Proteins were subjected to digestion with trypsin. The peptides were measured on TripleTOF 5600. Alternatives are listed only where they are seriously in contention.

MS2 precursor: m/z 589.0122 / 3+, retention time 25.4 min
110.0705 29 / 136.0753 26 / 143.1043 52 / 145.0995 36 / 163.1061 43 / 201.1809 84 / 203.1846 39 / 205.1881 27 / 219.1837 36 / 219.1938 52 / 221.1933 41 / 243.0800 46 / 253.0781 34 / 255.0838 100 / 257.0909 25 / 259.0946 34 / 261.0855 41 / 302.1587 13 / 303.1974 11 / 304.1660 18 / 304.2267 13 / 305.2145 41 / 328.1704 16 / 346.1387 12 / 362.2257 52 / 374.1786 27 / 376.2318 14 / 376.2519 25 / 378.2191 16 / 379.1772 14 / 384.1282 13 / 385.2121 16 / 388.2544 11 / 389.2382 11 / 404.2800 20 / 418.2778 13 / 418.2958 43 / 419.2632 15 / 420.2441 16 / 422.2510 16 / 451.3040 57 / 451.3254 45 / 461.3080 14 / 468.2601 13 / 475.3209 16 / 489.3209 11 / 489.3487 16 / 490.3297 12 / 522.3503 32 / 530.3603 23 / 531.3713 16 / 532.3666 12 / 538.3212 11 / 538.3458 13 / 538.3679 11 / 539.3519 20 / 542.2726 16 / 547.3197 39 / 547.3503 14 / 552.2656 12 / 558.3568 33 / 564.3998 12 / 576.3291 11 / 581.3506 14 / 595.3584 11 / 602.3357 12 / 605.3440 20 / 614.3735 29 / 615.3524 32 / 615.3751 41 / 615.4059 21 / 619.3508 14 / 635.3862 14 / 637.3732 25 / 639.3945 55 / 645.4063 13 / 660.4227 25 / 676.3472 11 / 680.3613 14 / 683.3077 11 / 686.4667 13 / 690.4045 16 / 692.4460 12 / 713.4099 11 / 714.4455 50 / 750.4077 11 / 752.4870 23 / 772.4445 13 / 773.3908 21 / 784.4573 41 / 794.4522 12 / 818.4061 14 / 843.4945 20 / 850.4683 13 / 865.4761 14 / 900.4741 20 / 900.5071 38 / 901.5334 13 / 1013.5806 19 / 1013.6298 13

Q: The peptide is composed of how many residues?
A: It contains 12 residues.

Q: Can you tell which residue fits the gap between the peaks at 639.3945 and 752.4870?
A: Spacing 113.0925 -> leucine or isoleucine (L/I), residue mass 113.0841.

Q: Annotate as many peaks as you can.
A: [(639.3945, "y(3)"), (714.4455, "b(5)"), (451.3254, "y(1)"), (305.2145, "intact tag"), (615.3751, "b(4)"), (900.5071, "b(7)"), (558.3568, "b(3)"), (530.3603, "a(3)"), (752.4870, "y(4)"), (843.4945, "b(6)"), (1013.5806, "b(8)"), (538.3458, "y(2)"), (595.3584, "y(9)-H2O++")]

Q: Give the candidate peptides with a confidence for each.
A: [iTRAQ8plex]-GPVGVEGLLTSK[iTRAQ8plex] [confident]

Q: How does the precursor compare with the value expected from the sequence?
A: A theoretical m/z of 589.0275 puts the error at -26.0 ppm.

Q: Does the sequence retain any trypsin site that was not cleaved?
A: Zero.